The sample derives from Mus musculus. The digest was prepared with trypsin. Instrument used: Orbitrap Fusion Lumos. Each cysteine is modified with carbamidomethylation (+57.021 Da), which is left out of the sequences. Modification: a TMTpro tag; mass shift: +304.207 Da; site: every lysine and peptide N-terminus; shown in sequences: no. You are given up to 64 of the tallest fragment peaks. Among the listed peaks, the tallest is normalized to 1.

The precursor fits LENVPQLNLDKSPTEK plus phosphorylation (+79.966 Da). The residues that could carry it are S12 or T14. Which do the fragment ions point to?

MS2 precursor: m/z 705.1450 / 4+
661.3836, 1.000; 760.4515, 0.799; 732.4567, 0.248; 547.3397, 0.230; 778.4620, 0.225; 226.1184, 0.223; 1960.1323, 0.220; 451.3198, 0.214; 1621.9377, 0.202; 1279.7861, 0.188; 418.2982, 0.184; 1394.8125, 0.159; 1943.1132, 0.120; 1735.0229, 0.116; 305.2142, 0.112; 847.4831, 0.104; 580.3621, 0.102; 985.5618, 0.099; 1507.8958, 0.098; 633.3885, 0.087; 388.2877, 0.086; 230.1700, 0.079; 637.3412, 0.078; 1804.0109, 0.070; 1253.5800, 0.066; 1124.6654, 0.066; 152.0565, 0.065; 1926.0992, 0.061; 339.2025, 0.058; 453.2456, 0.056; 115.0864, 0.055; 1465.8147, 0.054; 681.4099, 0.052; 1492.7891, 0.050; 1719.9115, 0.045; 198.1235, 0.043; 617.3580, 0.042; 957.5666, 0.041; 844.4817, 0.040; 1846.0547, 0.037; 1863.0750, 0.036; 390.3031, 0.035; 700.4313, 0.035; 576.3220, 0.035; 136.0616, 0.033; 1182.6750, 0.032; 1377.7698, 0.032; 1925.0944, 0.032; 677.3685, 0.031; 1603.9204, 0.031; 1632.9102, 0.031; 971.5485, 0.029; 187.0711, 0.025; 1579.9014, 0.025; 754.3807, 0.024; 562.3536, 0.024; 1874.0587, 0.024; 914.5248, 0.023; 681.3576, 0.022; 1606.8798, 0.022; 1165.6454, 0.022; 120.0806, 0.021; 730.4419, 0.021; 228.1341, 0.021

The modification sits at S12, so the peptide is LENVPQLNLDKS[Phospho]PTEK. Ion evidence (y3 at 681.4099 and y4 at 778.4620) fits S12, not T14.

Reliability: 99%
Explained peaks: [(198.1235, "int(PQ-CO)"), (226.1184, "int(PQ)"), (228.1341, "int(LN)"), (305.2142, "intact tag"), (339.2025, "int(PQL)"), (390.3031, "a1"), (418.2982, "b1"), (451.3198, "y1"), (453.2456, "int(PQLN)"), (547.3397, "b2"), (562.3536, "y2-H2O"), (580.3621, "y2"), (633.3885, "a3"), (661.3836, "b3"), (681.3576, "int(PQLNLD)"), (681.4099, "y3"), (732.4567, "a4"), (760.4515, "b4"), (778.4620, "y4"), (847.4831, "y5-H3PO4"), (957.5666, "a6"), (985.5618, "b6"), (1279.7861, "y6-H3PO4"), (1377.7698, "y6"), (1394.8125, "y7-H3PO4"), (1492.7891, "y7"), (1507.8958, "y8-H3PO4"), (1621.9377, "y9-H3PO4"), (1719.9115, "y9"), (1735.0229, "y10-H3PO4"), (1863.0750, "y11-H3PO4"), (1960.1323, "y12-H3PO4")]